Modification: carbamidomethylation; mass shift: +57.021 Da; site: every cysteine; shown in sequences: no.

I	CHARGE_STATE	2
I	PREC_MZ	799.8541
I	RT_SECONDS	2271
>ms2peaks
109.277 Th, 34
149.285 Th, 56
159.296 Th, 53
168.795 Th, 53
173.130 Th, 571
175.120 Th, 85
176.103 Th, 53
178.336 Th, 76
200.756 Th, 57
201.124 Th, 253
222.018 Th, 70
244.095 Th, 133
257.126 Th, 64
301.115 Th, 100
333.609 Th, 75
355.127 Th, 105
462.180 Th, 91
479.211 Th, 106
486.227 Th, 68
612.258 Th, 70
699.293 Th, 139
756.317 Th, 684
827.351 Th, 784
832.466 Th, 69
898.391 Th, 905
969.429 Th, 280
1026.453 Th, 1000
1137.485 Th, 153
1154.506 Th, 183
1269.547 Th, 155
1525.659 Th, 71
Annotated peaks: 173.13 a2; 175.12 y1; 201.12 b2; 244.10 internal DQ; 257.13 internal QGA; 301.12 internal DQG; 462.18 y4-NH3; 479.21 y4; 486.23 internal IEDQ; 699.29 y6; 756.32 y7; 827.35 y8; 898.39 y9; 969.43 y10; 1026.45 y11; 1137.49 y12-NH3; 1154.51 y12; 1269.55 y13
Call: SIEDQGAAAGGYCGSR
Probability correct: 0.99
Precursor mass error: +9.1 ppm
Source protein: Neutral amino acid transporter B(0) (SLC1A5, Q15758)
Taxon: Homo sapiens
Observed mass: 1597.694 Da
Order not fixed by the main ion series: S1-I2, G11-Y12, C13-S15

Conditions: Biological source: Homo sapiens. Sample conditions: strain: RKO; material: cell lysate; health: colorectal cancer; treatment: glyceraldehyde 3-phosphate. Enzyme: trypsin. The peptide ions were fragmented by HCD; the mass spectrometer was Orbitrap Fusion Lumos.